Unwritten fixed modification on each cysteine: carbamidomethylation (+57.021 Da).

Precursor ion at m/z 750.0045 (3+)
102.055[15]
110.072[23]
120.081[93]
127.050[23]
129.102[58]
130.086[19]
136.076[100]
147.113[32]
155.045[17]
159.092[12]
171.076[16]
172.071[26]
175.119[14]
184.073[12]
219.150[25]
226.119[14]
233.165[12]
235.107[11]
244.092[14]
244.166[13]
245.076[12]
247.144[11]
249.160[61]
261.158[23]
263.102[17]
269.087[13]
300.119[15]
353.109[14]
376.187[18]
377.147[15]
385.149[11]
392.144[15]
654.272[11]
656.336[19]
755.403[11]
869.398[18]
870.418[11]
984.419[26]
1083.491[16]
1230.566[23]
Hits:
- GNNEEDFLVFVDSKDDYNK, highly likely
Modifications: none
Elemental formula: C98H142N24O37
Monoisotopic mass: 2246.9968 Da
Precursor error: -2.3 ppm
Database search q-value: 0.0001
Source protein: RNA binding protein (NCU02765, Q7SE29)
Protein positions: 14-32
Order taken from the database: G1-N2, N3-V9, S13-K14, D15-Y17
Fragment annotation:
102.06 → immonium E
120.08 → immonium F
129.10 → y1-H2O
130.09 → y1-NH3
136.08 → immonium Y
147.11 → y1
155.05 → b2-NH3
172.07 → b2
219.15 → int. VF-CO
235.11 → int. DF-CO
244.09 → int. NE
245.08 → int. ED
247.14 → int. VF
261.16 → y2
263.10 → int. DF
269.09 → b3-NH3
376.19 → int. DFL
392.14 → int. EDF
654.27 → y5
869.40 → y7
984.42 → y8
1083.49 → y9
1230.57 → y10

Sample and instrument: The analysed material came from Neurospora crassa. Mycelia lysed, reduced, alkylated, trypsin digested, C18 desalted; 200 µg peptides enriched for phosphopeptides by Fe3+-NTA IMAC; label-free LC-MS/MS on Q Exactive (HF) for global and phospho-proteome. The sample: strain: FGSC 2489; genotype: wild type; medium: Vogel's salts, pre-grown on 2% sucrose; treatment: glucomannodextrins; dose: 2 mM; time: 2 minute. Protease: trypsin.